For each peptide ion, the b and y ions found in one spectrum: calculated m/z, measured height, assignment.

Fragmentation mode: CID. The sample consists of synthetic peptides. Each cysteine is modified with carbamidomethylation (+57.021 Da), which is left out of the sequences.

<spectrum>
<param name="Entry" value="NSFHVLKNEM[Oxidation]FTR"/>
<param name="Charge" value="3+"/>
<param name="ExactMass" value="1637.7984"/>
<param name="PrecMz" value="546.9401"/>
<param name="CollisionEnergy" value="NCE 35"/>
<mzs>175.12 202.08 276.17 285.64 349.15 349.68 407.18 413.73 423.24 470.75 471.23 486.21 527.77 535.27 570.27 577.31 585.28 608.79 645.83 682.33 698.36 699.31 719.37 732.85 762.89 813.36 826.46 941.45 1054.54</mzs>
<intensities>0.030 0.050 0.040 0.020 0.120 0.030 0.060 0.030 0.120 0.060 0.250 0.140 0.610 0.840 0.170 0.580 0.150 0.030 1.000 0.040 0.140 0.140 0.570 0.020 0.110 0.150 0.050 0.030 0.040</intensities>
<assignment>"y1" "b2" "y2" "y4^2" "b3" "b6^2" "y6^2" "b7^2" "y3" "b8^2" "y7^2" "b4" "y8^2" "b9^2" "y4" "y9^2" "b5" "b10^2" "y10^2" "b11^2" "b6" "y5" "y11^2" "b12^2" "y12^2" "y6" "b7" "y7" "y8"</assignment>
</spectrum>

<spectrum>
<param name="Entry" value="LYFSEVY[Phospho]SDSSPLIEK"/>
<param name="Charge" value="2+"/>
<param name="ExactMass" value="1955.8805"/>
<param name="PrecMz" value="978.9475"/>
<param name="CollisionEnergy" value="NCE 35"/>
<mzs>276.16 277.15 389.24 424.22 502.32 511.26 599.38 640.30 659.30 686.41 723.82 739.37 767.34 773.44 888.47 922.41 982.40 1069.43 1184.45 1218.53 1271.49 1317.60 1358.52 1446.64 1533.67 1568.66 1680.74 1681.74 1810.78</mzs>
<intensities>0.020 0.010 0.090 0.050 0.020 0.030 0.520 0.080 0.030 0.250 0.060 0.150 0.050 0.320 0.200 0.040 0.020 0.050 0.130 1.000 0.120 0.560 0.130 0.050 0.240 0.060 0.040 0.140 0.030</intensities>
<assignment>"y2" "b2" "y3" "b3" "y4" "b4" "y5" "b5" "y11^2" "y6" "y12^2" "b6" "y13^2" "y7" "y8" "y15^2" "b7" "b8" "b9" "y10" "b10" "y11" "b11" "y12" "y13" "b13" "y14" "b14" "b15"</assignment>
</spectrum>

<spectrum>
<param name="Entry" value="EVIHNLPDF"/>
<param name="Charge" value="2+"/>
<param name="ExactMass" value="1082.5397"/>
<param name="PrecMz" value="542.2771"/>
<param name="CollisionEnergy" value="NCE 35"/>
<mzs>166.09 229.12 281.11 378.17 402.22 459.74 491.25 706.39 742.35 855.44 918.47</mzs>
<intensities>0.050 1.000 0.030 0.520 0.030 0.140 0.010 0.340 0.010 0.020 0.090</intensities>
<assignment>"y1" "b2" "y2" "y3" "b7^2" "b8^2" "y4" "b6" "y6" "y7" "b8"</assignment>
</spectrum>

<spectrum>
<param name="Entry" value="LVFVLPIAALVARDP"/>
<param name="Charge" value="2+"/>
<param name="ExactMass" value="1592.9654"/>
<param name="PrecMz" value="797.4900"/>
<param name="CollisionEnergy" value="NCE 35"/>
<mzs>231.10 360.23 387.20 458.24 459.30 511.80 557.30 572.38 669.43 670.39 682.44 691.41 739.96 740.95 741.43 782.52 812.46 853.55 924.59 925.55 1022.60 1037.68 1135.68 1136.74 1207.78 1234.75 1363.88 1381.82 1478.91</mzs>
<intensities>0.030 0.100 0.130 0.190 0.220 0.020 0.160 0.490 0.360 0.150 0.220 0.120 0.440 0.260 0.160 0.030 0.050 0.080 0.100 0.730 1.000 0.120 0.170 0.190 0.120 0.040 0.300 0.030 0.160</intensities>
<assignment>"y2" "b3" "y3" "y4" "b4" "y10^2" "y5" "b5" "b6" "y6" "b13^2" "y13^2" "b14^2" "y14^2" "y7" "b7" "y8" "b8" "b9" "y9" "y10" "b10" "y11" "b11" "b12" "y12" "b13" "y13" "b14"</assignment>
</spectrum>

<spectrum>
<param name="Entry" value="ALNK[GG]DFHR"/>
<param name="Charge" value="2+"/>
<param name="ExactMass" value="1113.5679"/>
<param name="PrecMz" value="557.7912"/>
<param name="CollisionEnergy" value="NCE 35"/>
<mzs>175.12 185.13 271.16 299.17 312.18 408.71 459.25 465.73 470.74 522.27 541.31 574.27 656.34 803.40 816.41 930.45 940.46</mzs>
<intensities>0.120 0.030 0.030 0.020 0.160 0.120 0.260 1.000 0.030 0.220 0.190 0.300 0.100 0.060 0.160 0.200 0.250</intensities>
<assignment>"y1" "b2" "b4^2" "b3" "y2" "y5^2" "y3" "y6^2" "b7^2" "y7^2" "b4" "y4" "b5" "b6" "y5" "y6" "b7"</assignment>
</spectrum>

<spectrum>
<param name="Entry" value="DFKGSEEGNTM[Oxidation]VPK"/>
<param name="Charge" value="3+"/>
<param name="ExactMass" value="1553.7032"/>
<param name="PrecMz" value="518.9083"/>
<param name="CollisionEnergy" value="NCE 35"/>
<mzs>244.17 245.64 263.10 296.16 332.65 343.23 353.18 381.69 391.20 397.17 425.68 446.22 448.22 482.70 490.27 510.74 533.23 535.25 582.76 591.32 606.75 646.81 656.28 664.29 704.81 705.36 720.35 762.38 793.34 850.36 964.40</mzs>
<intensities>1.000 0.150 0.250 0.100 0.150 0.250 0.200 0.300 0.100 0.750 0.700 0.250 0.050 0.400 0.400 0.450 0.400 0.100 0.050 0.600 0.250 0.350 0.900 0.550 0.150 0.450 0.050 0.300 0.600 0.250 0.150</intensities>
<assignment>"y2" "y4^2" "b2" "y5^2" "b6^2" "y3" "y6^2" "y7^2" "b3" "b7^2" "b8^2" "y8^2" "b4" "b9^2" "y4" "y9^2" "b10^2" "b5" "y11^2" "y5" "b11^2" "y12^2" "b12^2" "b6" "b13^2" "y6" "y13^2" "y7" "b7" "b8" "b9"</assignment>
</spectrum>

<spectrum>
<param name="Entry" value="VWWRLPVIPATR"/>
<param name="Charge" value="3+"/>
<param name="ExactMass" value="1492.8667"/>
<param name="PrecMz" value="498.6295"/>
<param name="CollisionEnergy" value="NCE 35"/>
<mzs>222.63 276.17 279.17 286.15 347.20 371.21 377.23 419.74 444.26 469.27 511.83 525.82 557.34 574.34 604.87 656.41 697.91 741.42 753.46 937.54 1050.62</mzs>
<intensities>0.240 0.010 0.040 0.170 0.050 0.030 0.050 0.050 0.780 0.120 0.130 0.330 0.080 0.010 1.000 0.020 0.050 0.030 0.030 0.120 0.090</intensities>
<assignment>"y4^2" "y2" "y5^2" "b2" "y3" "b5^2" "y7^2" "b6^2" "y4" "b7^2" "y9^2" "b8^2" "y5" "b9^2" "y10^2" "y6" "y11^2" "b5" "y7" "b7" "b8"</assignment>
</spectrum>

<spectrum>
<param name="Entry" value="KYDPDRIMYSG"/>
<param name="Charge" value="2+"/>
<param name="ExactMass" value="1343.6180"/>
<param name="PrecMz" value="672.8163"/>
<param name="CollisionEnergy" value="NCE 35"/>
<mzs>292.17 326.13 407.19 457.18 469.72 510.25 527.24 570.26 591.78 608.77 619.27 635.30 726.36 775.37 841.39 888.46 938.44 1019.50 1053.47 1182.56 1216.53</mzs>
<intensities>0.030 0.030 0.320 0.010 0.030 0.050 0.020 0.030 0.190 0.030 0.140 0.150 0.120 0.030 0.010 0.050 1.000 0.080 0.230 0.030 0.220</intensities>
<assignment>"b2" "y3" "b3" "y4" "y8^2" "b8^2" "y9^2" "y5" "b9^2" "y10^2" "b5" "b10^2" "y6" "b6" "y7" "b7" "y8" "b8" "y9" "b9" "y10"</assignment>
</spectrum>

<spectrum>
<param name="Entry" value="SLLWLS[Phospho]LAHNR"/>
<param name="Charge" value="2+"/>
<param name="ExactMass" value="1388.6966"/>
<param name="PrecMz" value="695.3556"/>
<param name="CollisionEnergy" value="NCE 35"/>
<mzs>201.12 289.16 314.21 389.17 426.22 445.72 497.26 500.29 538.76 551.28 595.30 608.30 610.34 613.37 651.84 777.34 780.37 890.42 893.45 964.49 1076.50 1101.55 1189.59 1215.59</mzs>
<intensities>0.040 0.200 0.330 0.030 0.490 0.030 0.620 0.430 0.690 0.210 1.000 0.150 0.550 0.210 0.340 0.680 0.030 0.350 0.010 0.040 0.260 0.140 0.040 0.090</intensities>
<assignment>"b2" "y2" "b3" "y6^2" "y3" "y7^2" "y4" "b4" "y8^2" "b9^2" "y9^2" "b10^2" "y5" "b5" "y10^2" "y6" "b6" "y7" "b7" "b8" "y8" "b9" "y9" "b10"</assignment>
</spectrum>

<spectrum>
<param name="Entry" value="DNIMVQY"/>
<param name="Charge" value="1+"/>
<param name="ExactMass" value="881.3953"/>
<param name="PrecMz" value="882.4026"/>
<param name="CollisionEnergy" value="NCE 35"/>
<mzs>310.14 343.16 409.21 474.20 540.25 573.27 653.33 701.33</mzs>
<intensities>0.040 0.190 0.100 0.270 0.080 1.000 0.040 0.570</intensities>
<assignment>"y2" "b3" "y3" "b4" "y4" "b5" "y5" "b6"</assignment>
</spectrum>

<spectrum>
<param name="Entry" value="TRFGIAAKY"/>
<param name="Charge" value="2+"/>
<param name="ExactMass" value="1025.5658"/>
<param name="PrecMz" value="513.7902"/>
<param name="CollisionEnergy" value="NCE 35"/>
<mzs>182.08 258.16 310.18 311.68 381.21 423.25 452.25 575.33 646.37 717.40 769.42 845.50</mzs>
<intensities>0.040 0.030 0.120 0.010 0.050 0.060 0.040 0.130 0.280 1.000 0.030 0.140</intensities>
<assignment>"y1" "b2" "y2" "y6^2" "y3" "b8^2" "y4" "b5" "b6" "b7" "y7" "b8"</assignment>
</spectrum>

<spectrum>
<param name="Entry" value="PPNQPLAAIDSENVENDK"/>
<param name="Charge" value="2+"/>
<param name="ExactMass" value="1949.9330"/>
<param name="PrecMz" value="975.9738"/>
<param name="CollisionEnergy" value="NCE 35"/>
<mzs>309.16 376.18 437.21 505.23 534.27 581.76 604.29 647.35 718.34 757.87 789.43 821.90 847.38 878.92 902.51 927.45 934.41 1017.54 1049.44 1104.57 1162.52 1233.56 1304.60 1347.65 1417.68 1446.72 1514.73 1575.76 1642.79 1689.81 1756.83 1804.83</mzs>
<intensities>0.070 0.150 0.320 0.190 0.030 0.030 0.110 0.180 0.540 0.080 0.260 0.010 0.080 0.020 0.480 0.200 1.000 0.970 0.470 0.040 0.280 0.650 0.320 0.130 0.070 0.190 0.830 0.210 0.040 0.070 0.060 0.200</intensities>
<assignment>"b3" "y3" "b4" "y4" "b5" "y10^2" "y5" "b6" "y6" "y14^2" "b8" "y15^2" "y7" "y16^2" "b9" "y17^2" "y8" "b10" "y9" "b11" "y10" "y11" "y12" "b13" "y13" "b14" "y14" "b15" "y15" "b16" "y16" "b17"</assignment>
</spectrum>